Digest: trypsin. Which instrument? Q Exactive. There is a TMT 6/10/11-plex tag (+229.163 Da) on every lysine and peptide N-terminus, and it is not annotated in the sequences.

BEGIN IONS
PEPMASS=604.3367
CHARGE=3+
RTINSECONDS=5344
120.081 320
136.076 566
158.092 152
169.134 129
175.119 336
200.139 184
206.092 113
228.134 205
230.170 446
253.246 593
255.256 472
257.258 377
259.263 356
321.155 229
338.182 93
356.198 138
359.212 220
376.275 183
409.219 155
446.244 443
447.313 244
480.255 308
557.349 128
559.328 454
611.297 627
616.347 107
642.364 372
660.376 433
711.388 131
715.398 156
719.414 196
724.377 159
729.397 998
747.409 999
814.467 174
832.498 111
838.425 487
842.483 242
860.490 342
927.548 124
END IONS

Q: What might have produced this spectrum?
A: ESLTSLLNLMAAYR
Estimated confidence: very strong
Not ruled out: nothing close

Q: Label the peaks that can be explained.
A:
- 747.409: b5
- 729.397: b5-18
- 611.297: y5
- 136.076: imm Y
- 838.425: y7
- 559.328: b3
- 230.170: intact tag
- 446.244: b2
- 660.376: b4
- 642.364: b4-18
- 860.490: b6
- 175.119: y1
- 480.255: y4
- 842.483: b6-18
- 321.155: y2-17
- 359.212: b1
- 228.134: internal LN
- 719.414: a5
- 200.139: internal LN-28
- 724.377: y6
- 409.219: y3
- 158.092: y1-17
- 832.498: a6
- 338.182: y2

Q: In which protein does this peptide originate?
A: Aminopeptidase (KIW84_051242, A0A9D4WJM1, Pisum sativum), residues 635 to 648; the same sequence is also encoded elsewhere (other genes: 7).

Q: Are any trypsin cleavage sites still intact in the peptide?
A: It has none.

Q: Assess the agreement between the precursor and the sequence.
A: m/z (calc) = 604.3360; error = +1.2 ppm.